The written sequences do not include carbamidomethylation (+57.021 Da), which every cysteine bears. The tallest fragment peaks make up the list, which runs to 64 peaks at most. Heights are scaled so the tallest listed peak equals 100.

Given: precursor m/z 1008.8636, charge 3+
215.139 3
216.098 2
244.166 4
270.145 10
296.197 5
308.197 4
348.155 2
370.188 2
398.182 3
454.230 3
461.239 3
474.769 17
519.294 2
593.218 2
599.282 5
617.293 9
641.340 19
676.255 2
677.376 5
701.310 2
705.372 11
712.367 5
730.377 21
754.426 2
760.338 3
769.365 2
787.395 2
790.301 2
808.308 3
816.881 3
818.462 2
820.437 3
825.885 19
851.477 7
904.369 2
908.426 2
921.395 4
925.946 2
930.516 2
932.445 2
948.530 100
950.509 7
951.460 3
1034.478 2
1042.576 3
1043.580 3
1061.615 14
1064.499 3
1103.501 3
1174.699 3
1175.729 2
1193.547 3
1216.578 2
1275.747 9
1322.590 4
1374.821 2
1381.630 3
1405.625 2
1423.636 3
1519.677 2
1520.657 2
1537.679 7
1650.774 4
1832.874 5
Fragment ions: 215.139 = int TI, 216.098 = int TN, 244.166 = y2, 270.145 = b3, 308.197 = int IPP, 348.155 = int PSY, 398.182 = int PGGW, 454.230 = b5, 461.239 = int PSYI, 474.769 = y9^2, 519.294 = int PPLPGG, 599.282 = b6-18, 617.293 = b6, 641.340 = y6, 712.367 = b7-18, 730.377 = b7, 754.426 = y7, 787.395 = b8, 851.477 = y8, 932.445 = b9-18, 948.530 = y9, 1061.615 = y10, 1064.499 = b10, 1174.699 = y11, 1193.547 = b11, 1275.747 = y12, 1322.590 = b12, 1374.821 = y13, 1405.625 = b13-18, 1423.636 = b13, 1519.677 = b14-18, 1520.657 = b14-17, 1537.679 = b14, 1650.774 = b15, 1832.874 = b17-18
Hits:
1. PATPSYIGYNEETNLVTIIPPLPGGWPK (prob. 0.99)
PTMs: none
Chemical formula: C142H214N32O41
Intensity explained: 74%
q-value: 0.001
Taxon: Myxococcus xanthus
Neutral mass: 3023.569 Da

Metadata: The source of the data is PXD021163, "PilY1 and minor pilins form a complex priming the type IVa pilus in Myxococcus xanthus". This sample is of Myxococcus xanthus DK 1622 origin. The sample: strain: DK1622 derivative. Proteolytic enzyme: trypsin. The instrument used was Q Exactive.